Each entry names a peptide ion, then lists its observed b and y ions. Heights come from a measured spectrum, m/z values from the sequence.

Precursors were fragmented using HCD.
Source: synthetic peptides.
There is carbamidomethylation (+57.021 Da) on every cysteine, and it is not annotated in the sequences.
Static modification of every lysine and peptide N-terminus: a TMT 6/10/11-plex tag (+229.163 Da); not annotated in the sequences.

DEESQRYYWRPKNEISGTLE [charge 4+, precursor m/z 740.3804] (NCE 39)
148.060:100% "y1+"
345.197:74% "b1+"
603.282:58% "b3+"
261.145:57% "y2+"
474.240:52% "b2+"
487.741:30% "b6++"
650.804:21% "b8++"
690.314:21% "b4+"
780.731:17% "b14+++"
866.443:16% "b17+++"
818.373:14% "b5+"
743.844:11% "b9++"
569.272:10% "b7++"
847.436:10% "b16+++"
548.265:8% "b10+++"
786.080:8% "y17+++"
699.702:5% "b12+++"
737.716:5% "b13+++"
872.108:5% "y19+++"
900.126:4% "b18+++"
619.330:3% "y6+"

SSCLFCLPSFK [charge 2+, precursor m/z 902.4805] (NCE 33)
707.429:100% "y4+"
376.276:32% "y1+"
984.448:27% "b6+"
1097.532:25% "b7+"
677.349:23% "b4+"
824.417:21% "b5+"
564.265:20% "b3+"
317.202:17% "b1+"
820.513:16% "y5+"
980.544:14% "y6+"
523.344:13% "y2+"
404.234:11% "b2+"
1127.612:11% "y7+"
610.376:6% "y3+"
1240.696:3% "y8+"
1281.617:2% "b9+"
1400.727:2% "y9+"
1428.685:1% "b10+"
1487.759:1% "y10+"

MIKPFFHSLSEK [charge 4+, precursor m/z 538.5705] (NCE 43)
538.341:100% "b5++"
611.875:90% "b6++"
416.280:71% "b3++"
592.350:71% "y3+"
376.276:37% "y1+"
505.318:32% "y2+"
705.434:24% "y4+"
792.466:23% "y5+"
361.211:14% "b1+"
474.295:10% "b2+"
464.806:6% "b4++"
482.949:6% "b8+++"
680.404:5% "b7++"
831.553:3% "b3+"
453.939:2% "b7+++"
929.525:2% "y6+"
1075.674:1% "b5+"

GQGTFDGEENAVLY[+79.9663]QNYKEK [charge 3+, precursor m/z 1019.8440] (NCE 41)
835.415:100% "b6+"
573.319:55% "b4+"
376.276:53% "y1+"
1021.479:37% "b8+"
415.250:34% "b2+"
287.192:31% "b1+"
892.436:30% "b7+"
720.388:29% "b5+"
505.318:28% "y2+"
1150.521:28% "b9+"
1264.564:27% "b10+"
472.272:26% "b3+"
1335.601:21% "b11+"
862.576:16% "y3+"
1025.640:13% "y4+"
1139.682:13% "y5+"
570.345:8% "y5++"
812.431:8% "y8++"
755.889:7% "y7++"
1267.741:7% "y6+"
1547.754:7% "b13+"